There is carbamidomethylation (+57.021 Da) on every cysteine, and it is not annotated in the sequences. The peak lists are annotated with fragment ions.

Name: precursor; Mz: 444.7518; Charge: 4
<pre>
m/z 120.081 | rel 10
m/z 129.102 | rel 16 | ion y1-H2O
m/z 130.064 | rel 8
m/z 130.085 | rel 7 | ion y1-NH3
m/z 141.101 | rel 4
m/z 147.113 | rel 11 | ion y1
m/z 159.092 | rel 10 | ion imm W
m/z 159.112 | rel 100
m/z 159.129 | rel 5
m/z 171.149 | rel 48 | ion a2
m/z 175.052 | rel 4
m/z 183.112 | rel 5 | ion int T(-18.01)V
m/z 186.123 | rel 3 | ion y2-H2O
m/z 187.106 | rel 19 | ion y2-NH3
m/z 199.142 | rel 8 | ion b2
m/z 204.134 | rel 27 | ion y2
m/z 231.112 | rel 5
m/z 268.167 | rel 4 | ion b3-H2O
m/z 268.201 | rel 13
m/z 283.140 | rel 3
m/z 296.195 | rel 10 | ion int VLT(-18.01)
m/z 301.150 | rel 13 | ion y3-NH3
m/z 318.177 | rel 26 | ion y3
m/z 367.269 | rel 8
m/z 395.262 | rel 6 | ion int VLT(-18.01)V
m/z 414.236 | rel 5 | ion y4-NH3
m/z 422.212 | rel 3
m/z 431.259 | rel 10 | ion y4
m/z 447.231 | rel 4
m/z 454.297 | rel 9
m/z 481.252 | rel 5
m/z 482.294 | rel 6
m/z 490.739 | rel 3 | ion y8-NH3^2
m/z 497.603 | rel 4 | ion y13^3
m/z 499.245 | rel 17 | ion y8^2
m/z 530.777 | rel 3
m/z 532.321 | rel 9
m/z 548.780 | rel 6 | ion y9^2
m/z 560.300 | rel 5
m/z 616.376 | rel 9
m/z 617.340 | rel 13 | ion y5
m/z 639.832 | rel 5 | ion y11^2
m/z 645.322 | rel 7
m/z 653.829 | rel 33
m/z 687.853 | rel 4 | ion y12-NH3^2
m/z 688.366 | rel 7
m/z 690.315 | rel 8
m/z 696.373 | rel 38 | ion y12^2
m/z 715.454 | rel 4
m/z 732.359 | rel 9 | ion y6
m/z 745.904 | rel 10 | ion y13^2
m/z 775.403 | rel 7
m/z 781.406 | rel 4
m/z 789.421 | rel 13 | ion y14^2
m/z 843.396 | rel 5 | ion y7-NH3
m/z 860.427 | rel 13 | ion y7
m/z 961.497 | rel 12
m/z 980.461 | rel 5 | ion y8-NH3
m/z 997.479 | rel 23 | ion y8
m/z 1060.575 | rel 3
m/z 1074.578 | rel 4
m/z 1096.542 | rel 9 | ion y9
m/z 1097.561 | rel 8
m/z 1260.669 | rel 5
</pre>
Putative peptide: VVSVLT(-18.01)VVHQDWLNGK [probable]
Mods: dehydration on T6
Elemental formula: C82H130N22O22
Theoretical neutral mass: 1774.9730 Da
Error: +2.9 ppm
Bonds covered: 13 of 15
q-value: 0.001
Neutral mass: 1774.978 Da
Order taken from the database: T6-V7

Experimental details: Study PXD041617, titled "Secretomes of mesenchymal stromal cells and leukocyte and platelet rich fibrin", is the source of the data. Biological source: Homo sapiens. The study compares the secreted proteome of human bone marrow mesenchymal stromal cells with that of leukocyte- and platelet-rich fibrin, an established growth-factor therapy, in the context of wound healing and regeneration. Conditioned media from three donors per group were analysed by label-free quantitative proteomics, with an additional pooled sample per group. Experimental condition: material: L-PRF conditioned medium; extract: conditioned medium, 3 kDa ultrafiltration. Peptides were generated by digestion with trypsin. Spectra were acquired by HCD fragmentation; the instrument was LTQ Orbitrap Elite.